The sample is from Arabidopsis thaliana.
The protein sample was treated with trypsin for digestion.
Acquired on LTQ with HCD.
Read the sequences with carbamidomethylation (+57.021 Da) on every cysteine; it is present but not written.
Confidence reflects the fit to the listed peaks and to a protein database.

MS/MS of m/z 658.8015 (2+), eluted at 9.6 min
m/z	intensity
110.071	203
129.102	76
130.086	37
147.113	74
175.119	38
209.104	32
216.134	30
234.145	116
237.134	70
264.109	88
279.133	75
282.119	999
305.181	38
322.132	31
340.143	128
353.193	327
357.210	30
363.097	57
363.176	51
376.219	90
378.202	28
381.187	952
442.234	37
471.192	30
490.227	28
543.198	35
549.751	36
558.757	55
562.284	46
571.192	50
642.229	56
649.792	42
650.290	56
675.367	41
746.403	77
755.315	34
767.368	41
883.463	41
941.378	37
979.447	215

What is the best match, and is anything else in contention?
CSDAHAIADAASK
Match probability: 99%

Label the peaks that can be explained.
imm. H: 110.071
y1-H2O: 129.102
y1-NH3: 130.086
y1: 147.113
y2-H2O: 216.134
y2: 234.145
y3: 305.181
b3: 363.097
y4: 376.219
y9++: 442.234
b9++: 471.192
a5: 543.198
y6: 562.284
b5: 571.192
b6: 642.229
precursor-H2O++: 649.792
precursor-NH3++: 650.290
y7: 675.367
y8: 746.403
b7: 755.315
y9: 883.463
b9: 941.378

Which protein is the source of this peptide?
Glycine dehydrogenase (decarboxylating) 1, mitochondrial (GLDP1, Q94B78), residues 463 to 475; it is shared, with other genes numbering 2.

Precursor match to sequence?
Calculated m/z: 658.7986; error: +4.4 ppm.

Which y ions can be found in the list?
y1, y2, y3, y4, y6, y7, y8 and y9.

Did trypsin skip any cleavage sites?
None were missed.